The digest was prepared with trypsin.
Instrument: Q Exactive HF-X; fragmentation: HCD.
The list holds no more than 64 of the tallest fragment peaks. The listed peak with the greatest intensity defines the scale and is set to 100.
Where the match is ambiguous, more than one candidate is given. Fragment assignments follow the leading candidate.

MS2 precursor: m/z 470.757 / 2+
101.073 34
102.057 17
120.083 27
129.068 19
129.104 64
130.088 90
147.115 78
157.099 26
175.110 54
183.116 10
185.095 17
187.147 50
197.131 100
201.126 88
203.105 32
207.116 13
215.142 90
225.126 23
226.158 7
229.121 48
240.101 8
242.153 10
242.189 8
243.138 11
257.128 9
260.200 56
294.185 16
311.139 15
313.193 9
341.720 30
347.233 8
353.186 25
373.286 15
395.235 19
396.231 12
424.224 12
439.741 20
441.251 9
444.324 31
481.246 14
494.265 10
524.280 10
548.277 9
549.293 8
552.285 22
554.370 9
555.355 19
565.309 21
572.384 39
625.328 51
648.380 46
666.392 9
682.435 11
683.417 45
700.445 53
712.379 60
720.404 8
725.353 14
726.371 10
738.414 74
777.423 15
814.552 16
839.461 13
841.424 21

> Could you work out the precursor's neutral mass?
Result 939.499 Da; calc: (m/z − 1.00728) × 2.

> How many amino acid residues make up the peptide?
Peptide length = 8 residues.

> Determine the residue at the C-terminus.
That is lysine (K).

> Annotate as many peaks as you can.
147.115 (y1 +K) | 294.185 (y2 +F) | 395.235 (y3 +T) | 524.280 (y4 +E) | 625.328 (y5 +T) | 738.414 (y6 +L) | 839.461 (y7 +T) | 203.105 (b2 +TT) | 129.104 (y1-18) | 130.088 (y1-17) | 720.404 (y6-18) | 185.095 (b2-18) | 175.110 (a2) | 102.057 (immonium E) | 120.083 (immonium F)

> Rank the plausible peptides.
1. TTLTETFK - fairly confident, 90%
Likely also present: VEFAM[Oxidation]TVK (2+), giving 229.121 (b2) | 347.233 (y3) | 565.309 (y5) | 712.379 (y6) | 841.424 (y7)